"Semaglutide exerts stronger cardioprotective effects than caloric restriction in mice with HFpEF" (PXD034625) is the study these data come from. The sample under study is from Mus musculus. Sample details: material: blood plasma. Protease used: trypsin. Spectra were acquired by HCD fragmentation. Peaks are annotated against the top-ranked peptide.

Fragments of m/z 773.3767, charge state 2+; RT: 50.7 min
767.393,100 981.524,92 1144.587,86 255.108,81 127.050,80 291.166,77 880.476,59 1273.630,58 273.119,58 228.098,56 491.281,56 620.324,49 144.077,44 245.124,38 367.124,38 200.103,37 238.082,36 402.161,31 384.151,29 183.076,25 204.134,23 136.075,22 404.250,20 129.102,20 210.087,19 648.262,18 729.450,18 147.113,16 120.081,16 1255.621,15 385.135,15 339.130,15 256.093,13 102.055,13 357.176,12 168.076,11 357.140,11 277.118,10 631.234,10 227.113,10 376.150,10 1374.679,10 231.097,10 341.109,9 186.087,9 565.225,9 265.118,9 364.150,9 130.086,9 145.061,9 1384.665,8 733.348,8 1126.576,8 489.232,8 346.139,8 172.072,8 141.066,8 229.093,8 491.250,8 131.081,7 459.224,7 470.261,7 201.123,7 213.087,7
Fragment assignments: 147.113 = y1; 204.134 = y2; 291.166 = y3; 404.250 = y4; 491.281 = y5; 620.324 = y6; 767.393 = y7; 880.476 = y8; 981.524 = y9; 1144.587 = y10; 1273.630 = y11; 1374.679 = y12; 172.072 = b1; 273.119 = b2; 402.161 = b3; 565.225 = b4; 129.102 = y1-H2O; 130.086 = y1-NH3; 1126.576 = y10-H2O; 1255.621 = y11-H2O; 255.108 = b2-H2O; 256.093 = b2-NH3; 384.151 = b3-H2O; 385.135 = b3-NH3; 648.262 = b5-H2O; 144.077 = a1; 245.124 = a2; 127.050 = SG-H2O internal; 145.061 = SG internal; 201.123 = SI internal; 213.087 = TE-H2O internal; 231.097 = TE internal; 265.118 = YT internal; 277.118 = FE internal; 346.139 = FES-H2O internal; 364.150 = FES internal; 491.250 = TLFE internal; 102.055 = immonium E; 120.081 = immonium F; 136.075 = immonium Y
Best candidate: (cam)-NTEYTLFESISGK
Probability correct: 80%